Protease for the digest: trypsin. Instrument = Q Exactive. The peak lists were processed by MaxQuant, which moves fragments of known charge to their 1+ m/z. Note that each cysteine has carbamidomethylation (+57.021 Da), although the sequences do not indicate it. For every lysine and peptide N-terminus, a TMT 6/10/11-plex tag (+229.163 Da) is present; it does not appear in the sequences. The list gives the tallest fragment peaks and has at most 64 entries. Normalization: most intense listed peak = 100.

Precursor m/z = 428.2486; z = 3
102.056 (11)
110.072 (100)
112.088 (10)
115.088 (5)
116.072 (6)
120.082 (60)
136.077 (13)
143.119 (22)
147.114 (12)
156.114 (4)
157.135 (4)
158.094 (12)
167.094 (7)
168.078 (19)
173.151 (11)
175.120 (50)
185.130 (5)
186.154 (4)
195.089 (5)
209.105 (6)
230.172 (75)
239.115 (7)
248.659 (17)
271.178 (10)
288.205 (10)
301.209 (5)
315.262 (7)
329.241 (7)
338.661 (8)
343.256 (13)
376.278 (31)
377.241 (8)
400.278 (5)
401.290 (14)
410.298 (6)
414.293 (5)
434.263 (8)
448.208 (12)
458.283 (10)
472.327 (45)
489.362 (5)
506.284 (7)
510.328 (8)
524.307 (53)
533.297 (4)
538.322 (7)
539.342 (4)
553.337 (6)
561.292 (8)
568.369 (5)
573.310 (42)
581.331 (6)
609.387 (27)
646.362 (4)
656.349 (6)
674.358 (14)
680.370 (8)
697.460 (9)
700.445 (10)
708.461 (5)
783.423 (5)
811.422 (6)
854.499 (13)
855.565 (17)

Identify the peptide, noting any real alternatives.
IDDTHALIR
Estimated confidence: 99%

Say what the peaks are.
{"Imm-H": 110.072, "Imm-R-NH3": 112.088, "y1-NH3": 158.094, "y1": 175.120, "intact tag": 230.172, "y2-NH3": 271.178, "y2": 288.205, "a1": 315.262, "b1": 343.256, "y3": 401.290, "b2": 458.283, "y4": 472.327, "b3": 573.310, "y5": 609.387, "a4": 646.362, "b4-H2O": 656.349, "b4": 674.358, "a5": 783.423, "b5": 811.422}

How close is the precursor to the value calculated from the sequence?
Error -0.3 ppm vs. calculated m/z 428.2487.